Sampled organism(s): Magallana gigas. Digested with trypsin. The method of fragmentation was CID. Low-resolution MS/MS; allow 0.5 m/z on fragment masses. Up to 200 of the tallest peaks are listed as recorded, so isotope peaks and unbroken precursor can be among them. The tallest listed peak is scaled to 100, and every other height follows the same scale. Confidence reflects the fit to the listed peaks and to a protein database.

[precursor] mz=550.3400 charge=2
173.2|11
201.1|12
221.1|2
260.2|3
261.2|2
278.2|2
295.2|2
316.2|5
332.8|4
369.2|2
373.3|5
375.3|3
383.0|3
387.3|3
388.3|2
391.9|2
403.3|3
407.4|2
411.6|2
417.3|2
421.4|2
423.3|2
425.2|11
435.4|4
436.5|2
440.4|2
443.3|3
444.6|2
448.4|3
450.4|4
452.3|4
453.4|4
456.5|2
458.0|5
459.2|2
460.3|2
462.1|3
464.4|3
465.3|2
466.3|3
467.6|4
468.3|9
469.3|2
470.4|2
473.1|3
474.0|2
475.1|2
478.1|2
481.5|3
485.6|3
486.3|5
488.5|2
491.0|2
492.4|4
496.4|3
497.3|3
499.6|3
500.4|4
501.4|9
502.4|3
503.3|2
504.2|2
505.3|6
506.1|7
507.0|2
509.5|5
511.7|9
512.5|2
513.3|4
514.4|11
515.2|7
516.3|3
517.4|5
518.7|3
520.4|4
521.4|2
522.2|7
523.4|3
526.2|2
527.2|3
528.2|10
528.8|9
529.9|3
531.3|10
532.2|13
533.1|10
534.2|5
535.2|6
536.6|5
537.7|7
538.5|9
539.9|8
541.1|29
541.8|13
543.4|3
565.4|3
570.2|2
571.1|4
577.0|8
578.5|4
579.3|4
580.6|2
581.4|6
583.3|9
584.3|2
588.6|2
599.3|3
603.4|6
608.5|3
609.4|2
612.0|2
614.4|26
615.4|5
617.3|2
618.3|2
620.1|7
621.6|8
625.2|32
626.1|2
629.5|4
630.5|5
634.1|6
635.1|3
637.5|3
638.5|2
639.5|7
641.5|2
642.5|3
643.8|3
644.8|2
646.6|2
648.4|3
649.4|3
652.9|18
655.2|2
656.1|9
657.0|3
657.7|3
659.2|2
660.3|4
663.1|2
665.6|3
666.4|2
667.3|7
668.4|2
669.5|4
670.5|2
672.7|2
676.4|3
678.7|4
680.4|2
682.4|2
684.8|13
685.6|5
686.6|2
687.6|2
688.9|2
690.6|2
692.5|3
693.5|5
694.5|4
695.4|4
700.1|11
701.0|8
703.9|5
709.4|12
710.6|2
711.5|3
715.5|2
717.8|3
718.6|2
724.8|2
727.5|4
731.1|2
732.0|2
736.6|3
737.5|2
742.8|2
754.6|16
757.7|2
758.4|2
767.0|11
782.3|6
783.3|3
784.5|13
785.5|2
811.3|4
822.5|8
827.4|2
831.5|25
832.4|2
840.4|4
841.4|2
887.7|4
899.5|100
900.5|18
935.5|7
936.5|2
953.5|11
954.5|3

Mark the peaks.
mz,ion
260.2,y2 +IK
501.4,y4 +QL
614.4,y5 +L
784.5,y7 +GI
899.5,y8 +D
201.1,b2 +TV
316.2,b3 +D
486.3,b5 +GI
599.3,b6 +L
840.4,b8 +QL
953.5,b9 +I
468.3,b5-H2O
822.5,b8-H2O
935.5,b9-H2O
173.2,a2
709.4,b7-H2O or y6-H2O
469.3,b5-H2O M+1
502.4,y4 M+1
615.4,y5 M+1
785.5,y7 M+1
841.4,b8 M+1
900.5,y8 M+1
954.5,b9 M+1

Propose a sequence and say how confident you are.
TVDGILQLIK (confidence 99%)